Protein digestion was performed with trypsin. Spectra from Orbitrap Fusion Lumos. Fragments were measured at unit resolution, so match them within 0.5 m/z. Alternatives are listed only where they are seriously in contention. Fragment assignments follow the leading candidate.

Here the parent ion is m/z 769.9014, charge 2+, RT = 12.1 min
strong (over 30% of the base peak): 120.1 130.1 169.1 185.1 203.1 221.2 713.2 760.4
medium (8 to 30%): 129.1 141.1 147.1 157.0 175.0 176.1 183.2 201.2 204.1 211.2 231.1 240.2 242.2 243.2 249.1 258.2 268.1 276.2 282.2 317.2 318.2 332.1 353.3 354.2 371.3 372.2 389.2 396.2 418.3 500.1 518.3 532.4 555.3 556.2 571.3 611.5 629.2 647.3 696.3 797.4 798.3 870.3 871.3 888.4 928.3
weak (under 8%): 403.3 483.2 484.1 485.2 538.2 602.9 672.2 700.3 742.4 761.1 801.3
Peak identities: 120.1 = imm(F), 130.1 = y1-17, 185.1 = b2-18, 760.4 = y6, 203.1 = b2, 175.0 = a2, 888.4 = y7, 332.1 = b3-18, 647.3 = y5, 518.3 = y4, 129.1 = y1-18, 276.2 = y2, 389.2 = y3, 147.1 = y1, 258.2 = y2-18, 371.3 = y3-18, 538.2 = b5, 742.4 = y6-18
Sequences that fit:
1. TTFTSLQLEELEK (prob. 0.99)
Modified residues: none; Calculated monoisotopic mass: 1537.7876 Da; Precursor mass error: +0.5 ppm; Intensity explained: 44%; Bond coverage: 9 of 12; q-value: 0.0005; Measured neutral mass: 1537.788 Da; Order not shown by the fragments: F3-S5